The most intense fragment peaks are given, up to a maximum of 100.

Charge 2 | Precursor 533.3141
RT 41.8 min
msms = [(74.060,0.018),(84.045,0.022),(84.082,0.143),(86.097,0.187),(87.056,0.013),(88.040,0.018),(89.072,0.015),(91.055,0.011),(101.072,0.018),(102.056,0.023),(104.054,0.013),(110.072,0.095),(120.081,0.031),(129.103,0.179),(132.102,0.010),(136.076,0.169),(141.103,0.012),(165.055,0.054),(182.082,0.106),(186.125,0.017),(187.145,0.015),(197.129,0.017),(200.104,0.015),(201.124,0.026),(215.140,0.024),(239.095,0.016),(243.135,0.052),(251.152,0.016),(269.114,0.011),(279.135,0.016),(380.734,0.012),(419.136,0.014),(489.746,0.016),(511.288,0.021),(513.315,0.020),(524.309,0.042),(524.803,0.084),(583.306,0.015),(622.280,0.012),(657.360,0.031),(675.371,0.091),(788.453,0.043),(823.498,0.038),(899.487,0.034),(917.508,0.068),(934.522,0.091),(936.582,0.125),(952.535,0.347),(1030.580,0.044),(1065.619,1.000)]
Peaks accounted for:
132.102: y1
511.288: y4
823.498: y6
936.582: y7
243.135: b2
934.522: b7
675.371: b5-NH3
788.453: b6-NH3
917.508: b7-NH3
102.056: a1
215.140: a2
524.309: precursor-H2O 2+
524.803: precursor-NH3 2+
1065.619: precursor
84.045: immonium E-H2O
86.097: immonium L/I
110.072: immonium H
Candidate peptides:
#1 ELRRHLEL [firm, 99%]
Mods: none
Calculated monoisotopic mass: 1064.6091 Da
Precursor error: +4.3 ppm
Backbone bonds with an ion: 4 of 7
Protein match: N-alpha-acetyltransferase 10 (NAA10, P41227)
Residues: 157-164
Measured neutral mass: 1064.614 Da

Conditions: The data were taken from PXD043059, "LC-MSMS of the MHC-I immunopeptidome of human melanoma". Species: Homo sapiens. Conditions of this sample: extract: MHC class I immunoprecipitated peptides. Measurement was carried out with no protease digestion. Analysis was carried out on orbitrap.